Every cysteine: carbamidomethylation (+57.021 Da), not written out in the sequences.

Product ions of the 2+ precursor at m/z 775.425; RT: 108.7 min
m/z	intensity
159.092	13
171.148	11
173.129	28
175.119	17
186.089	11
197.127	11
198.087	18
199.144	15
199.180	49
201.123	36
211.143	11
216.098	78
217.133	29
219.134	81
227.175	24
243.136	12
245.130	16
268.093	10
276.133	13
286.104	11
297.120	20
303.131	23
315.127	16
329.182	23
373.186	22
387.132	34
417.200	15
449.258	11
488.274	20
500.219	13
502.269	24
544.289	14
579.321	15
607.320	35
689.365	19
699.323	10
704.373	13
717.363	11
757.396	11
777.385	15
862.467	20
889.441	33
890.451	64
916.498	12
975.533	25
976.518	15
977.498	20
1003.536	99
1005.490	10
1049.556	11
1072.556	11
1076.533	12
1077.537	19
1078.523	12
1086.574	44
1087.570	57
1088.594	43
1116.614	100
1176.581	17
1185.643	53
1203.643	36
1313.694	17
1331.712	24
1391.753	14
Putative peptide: LLQDHPWLLSQSL (prob. 0.99)
Molecular formula: C72H112N18O20 | Termini: one end was not made by the enzyme
Interpreted peaks: y2+ +SL 219.134, b2+ +LL 227.175, b5+ +QDH 607.320, b6+ +P 704.373, b7+ +W 890.451, b8+ +L 1003.536, b8++ 502.269, b9+ +L 1116.614, b10+ +S 1203.643, b11+ +Q 1331.712, y2-H2O+ 201.123, y3-H2O+ 329.182, y4-NH3+ 417.200, b10-H2O+ 1185.643, b11-H2O+ 1313.694, a2+ 199.180, a5+ 579.321, int SQ-H2O 198.087, int SQ 216.098, int SQS 303.131, immonium W 159.092

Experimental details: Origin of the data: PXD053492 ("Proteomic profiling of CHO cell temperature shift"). Biological source: Cricetulus griseus. Enzyme: trypsin. Fragmentation was carried out by HCD, with Orbitrap Eclipse as the instrument.